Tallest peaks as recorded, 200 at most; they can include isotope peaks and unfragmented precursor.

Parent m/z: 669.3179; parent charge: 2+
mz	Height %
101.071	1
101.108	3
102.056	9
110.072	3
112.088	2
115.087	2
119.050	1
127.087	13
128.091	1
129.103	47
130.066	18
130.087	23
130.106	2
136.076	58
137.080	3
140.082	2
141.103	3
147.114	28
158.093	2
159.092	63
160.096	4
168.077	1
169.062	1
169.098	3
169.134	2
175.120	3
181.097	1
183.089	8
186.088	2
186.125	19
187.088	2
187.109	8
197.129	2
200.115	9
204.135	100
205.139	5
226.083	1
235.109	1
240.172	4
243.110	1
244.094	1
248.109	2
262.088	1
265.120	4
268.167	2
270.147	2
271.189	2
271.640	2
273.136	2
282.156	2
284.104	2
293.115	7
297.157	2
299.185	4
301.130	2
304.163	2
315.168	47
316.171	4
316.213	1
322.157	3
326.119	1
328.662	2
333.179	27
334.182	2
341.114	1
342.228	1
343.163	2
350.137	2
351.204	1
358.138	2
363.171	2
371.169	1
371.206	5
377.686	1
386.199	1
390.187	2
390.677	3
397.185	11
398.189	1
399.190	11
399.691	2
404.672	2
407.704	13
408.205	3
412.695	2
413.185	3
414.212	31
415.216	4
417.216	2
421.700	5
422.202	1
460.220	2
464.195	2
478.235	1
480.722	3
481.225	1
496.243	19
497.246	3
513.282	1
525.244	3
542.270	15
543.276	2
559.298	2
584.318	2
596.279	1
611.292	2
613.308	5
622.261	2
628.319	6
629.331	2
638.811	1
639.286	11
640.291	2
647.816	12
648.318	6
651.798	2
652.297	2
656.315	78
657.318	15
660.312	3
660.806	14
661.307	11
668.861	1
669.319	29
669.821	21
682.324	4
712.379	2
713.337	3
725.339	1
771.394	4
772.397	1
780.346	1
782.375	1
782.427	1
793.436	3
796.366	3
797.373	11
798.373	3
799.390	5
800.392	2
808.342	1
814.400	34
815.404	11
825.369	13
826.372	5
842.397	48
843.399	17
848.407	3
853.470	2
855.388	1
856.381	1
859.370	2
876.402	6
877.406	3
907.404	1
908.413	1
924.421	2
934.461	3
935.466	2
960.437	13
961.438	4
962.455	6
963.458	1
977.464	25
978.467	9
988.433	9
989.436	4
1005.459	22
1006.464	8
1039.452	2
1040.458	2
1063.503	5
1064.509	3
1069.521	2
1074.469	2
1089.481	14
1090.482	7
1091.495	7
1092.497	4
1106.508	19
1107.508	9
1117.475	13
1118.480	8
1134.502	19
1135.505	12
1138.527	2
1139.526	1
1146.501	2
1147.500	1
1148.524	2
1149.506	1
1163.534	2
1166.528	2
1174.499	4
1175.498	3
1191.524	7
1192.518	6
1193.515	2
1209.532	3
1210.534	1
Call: (carb)-RVDQNWYEGK (prob. 0.99)
Chemical formula: C58H84N18O19; Precursor mass error: +3.9 ppm; Protein match: Sorbin and SH3 domain-containing protein 2 (SORBS2, O94875); Organism: Homo sapiens; Observed mass: 1336.621 Da
Fragment matches: imm. Q 101.071 | imm. K 101.108 | imm. E 102.056 | imm. R-NH3 112.088 | y1-H2O 129.103 | y1-NH3 130.087 | y1-H2O 13C 130.106 | imm. Y 136.076 | imm. Y 13C 137.080 | y1 147.114 | imm. W 159.092 | imm. W 13C 160.096 | y2-H2O 186.125 | y2-NH3 187.109 | b1 200.115 | y2 204.135 | y2 13C 205.139 | internal QN 243.110 | internal DQ 244.094 | internal YE-CO 265.120 | a2 271.189 | internal NW-CO 273.136 | b2-NH3 282.156 | internal YE 293.115 | b2 299.185 | internal NW 301.130 | y3-H2O 315.168 | y3-H2O 13C 316.171 | b5 2+ 328.662 | y3 333.179 | y3 13C 334.182 | internal VDQ 343.163 | internal YEG 350.137 | internal DQN 358.138 | b3-NH3 397.185 | b3-NH3 13C 398.189 | b6-H2O 2+ 412.695 | b6-NH3 2+ 413.185 | b3 414.212 | b3 13C 415.216 | b6 2+ 421.700 | b6 2+ 13C 422.202 | internal NWY 464.195 | y4-H2O 478.235 | y4 496.243 | y4 13C 497.246 | b4-NH3 525.244 | b4 542.270 | b4 13C 543.276 | a5 628.319 | b5-NH3 639.286 | b5-NH3 13C 640.291 | b5 656.315 | b5 13C 657.318 | precursor-H2O 2+ 660.312 | precursor-NH3 2+ 660.806 | precursor-NH3 2+ 13C 661.307 | precursor 2+ 669.319 | precursor 2+ 13C 669.821 | y5 682.324 | y6 796.366 | a6 814.400 | a6 13C 815.404 | b6-NH3 825.369 | b6-NH3 13C 826.372 | b6 842.397 | b6 13C 843.399 | y7-NH3 907.404 | y7-NH3 13C 908.413 | y7 924.421 | a7 977.464 | a7 13C 978.467 | b7-NH3 988.433 | b7-NH3 13C 989.436 | b7 1005.459 | b7 13C 1006.464 | y8 1039.452 | y8 13C 1040.458 | a8 1106.508 | a8 13C 1107.508 | b8-NH3 1117.475 | b8-NH3 13C 1118.480 | b8 1134.502 | b8 13C 1135.505 | y9 1138.527 | y9 13C 1139.526 | a9 1163.534 | b9-NH3 1174.499 | b9-NH3 13C 1175.498 | b9 1191.524 | b9 13C 1192.518 | b9 13C2 1193.515

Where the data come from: The sample under study is from Homo sapiens. Conditions of this sample: clinical group: histologically normal; time: adult; material: heart; extract: basic reversed-phase peptide fractionation; method: basic reversed-phase fractionation, LTQ Orbitrap Velos; fraction: 25. Protein cleavage by trypsin. Fragmentation type: HCD.